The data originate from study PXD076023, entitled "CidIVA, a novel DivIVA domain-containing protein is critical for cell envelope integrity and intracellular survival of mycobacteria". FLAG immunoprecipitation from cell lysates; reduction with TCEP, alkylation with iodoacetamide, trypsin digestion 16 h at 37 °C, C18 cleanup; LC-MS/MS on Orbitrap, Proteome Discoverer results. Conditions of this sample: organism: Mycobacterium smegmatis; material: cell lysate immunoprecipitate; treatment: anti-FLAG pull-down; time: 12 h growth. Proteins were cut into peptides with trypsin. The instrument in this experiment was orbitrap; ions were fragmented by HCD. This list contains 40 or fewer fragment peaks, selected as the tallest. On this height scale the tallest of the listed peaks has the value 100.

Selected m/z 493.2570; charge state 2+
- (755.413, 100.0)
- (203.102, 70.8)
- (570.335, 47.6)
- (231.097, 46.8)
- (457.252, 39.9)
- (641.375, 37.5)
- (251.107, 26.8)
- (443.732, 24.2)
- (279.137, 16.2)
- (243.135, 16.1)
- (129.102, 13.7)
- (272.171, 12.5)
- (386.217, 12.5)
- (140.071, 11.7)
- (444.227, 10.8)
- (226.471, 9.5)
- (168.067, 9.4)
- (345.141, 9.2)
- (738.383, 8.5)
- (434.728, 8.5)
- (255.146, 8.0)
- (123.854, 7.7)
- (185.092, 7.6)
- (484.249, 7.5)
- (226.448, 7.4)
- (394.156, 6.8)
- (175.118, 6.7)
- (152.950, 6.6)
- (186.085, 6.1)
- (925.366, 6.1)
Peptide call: TENALANPR
Estimated probability: 0.99
Formula: C40H68N14O15 | Mass error: +0.6 ppm | Intensity explained: 69% | Cleavages seen: 7 of 8 | Observed mass: 984.499 Da
Peak labels: y1 = 175.118 | y2 = 272.171 | y3 = 386.217 | y4 = 457.252 | y5 = 570.335 | y6 = 641.375 | y7 = 755.413 | b2 = 231.097 | b3 = 345.141 | y2-NH3 = 255.146 | y7-NH3 = 738.383 | a2 = 203.102 | p-H2O(2+) = 484.249 | int NA = 186.085